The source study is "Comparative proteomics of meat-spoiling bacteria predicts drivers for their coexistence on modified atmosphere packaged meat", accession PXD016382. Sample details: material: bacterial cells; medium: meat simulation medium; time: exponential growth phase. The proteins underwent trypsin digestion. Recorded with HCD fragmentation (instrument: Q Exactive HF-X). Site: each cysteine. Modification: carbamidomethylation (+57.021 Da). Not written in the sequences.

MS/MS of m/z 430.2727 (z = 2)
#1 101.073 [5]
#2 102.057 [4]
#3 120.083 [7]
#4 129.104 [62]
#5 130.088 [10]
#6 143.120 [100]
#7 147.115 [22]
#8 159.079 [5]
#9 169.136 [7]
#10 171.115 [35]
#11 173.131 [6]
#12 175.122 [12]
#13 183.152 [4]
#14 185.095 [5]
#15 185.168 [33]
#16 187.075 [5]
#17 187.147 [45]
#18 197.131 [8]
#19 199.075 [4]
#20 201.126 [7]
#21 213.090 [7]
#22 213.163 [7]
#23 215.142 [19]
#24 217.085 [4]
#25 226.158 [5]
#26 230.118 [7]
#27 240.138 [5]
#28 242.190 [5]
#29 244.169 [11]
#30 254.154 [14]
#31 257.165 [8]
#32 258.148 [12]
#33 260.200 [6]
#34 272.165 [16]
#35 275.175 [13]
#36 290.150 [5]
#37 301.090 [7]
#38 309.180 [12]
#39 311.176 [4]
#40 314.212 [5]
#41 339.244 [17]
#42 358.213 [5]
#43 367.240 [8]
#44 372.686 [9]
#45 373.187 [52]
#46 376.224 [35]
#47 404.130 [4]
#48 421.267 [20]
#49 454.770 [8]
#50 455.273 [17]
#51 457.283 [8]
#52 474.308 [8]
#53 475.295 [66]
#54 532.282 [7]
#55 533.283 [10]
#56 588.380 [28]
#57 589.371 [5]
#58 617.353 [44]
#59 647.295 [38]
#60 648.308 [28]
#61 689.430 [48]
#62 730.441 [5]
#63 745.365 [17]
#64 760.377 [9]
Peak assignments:
* 147.115 = y1 +K
* 275.175 = y2 +Q
* 376.224 = y3 +T
* 475.295 = y4 +V
* 588.380 = y5 +I
* 689.430 = y6 +T
* 171.115 = b2 +GL
* 272.165 = b3 +T
* 129.104 = y1-H2O
* 130.088 = y1-NH3
* 257.165 = y2-H2O
* 258.148 = y2-NH3
* 358.213 = y3-H2O
* 457.283 = y4-H2O
* 254.154 = b3-H2O
* 367.240 = b4-H2O
* 143.120 = a2
* 244.169 = a3
* 421.267 = precursor-H2O++
* 173.131 = internal VT-CO
* 185.168 = internal IV-CO
* 187.147 = internal LT-CO
* 197.131 = internal LT-H2O
* 201.126 = internal VT
* 213.163 = internal IV
* 215.142 = internal LT
* 230.118 = internal TQ
* 314.212 = internal TIV
* 101.073 = Q immonium
Likeliest peptide: GLTIVTQK
Chance of being right: 99%
Formula: C38H70N10O12 | Precursor error: +15.5 ppm | Intensity explained: 63% | Bonds covered: 6 of 7 | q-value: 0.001 | Organism: Brochothrix thermosphacta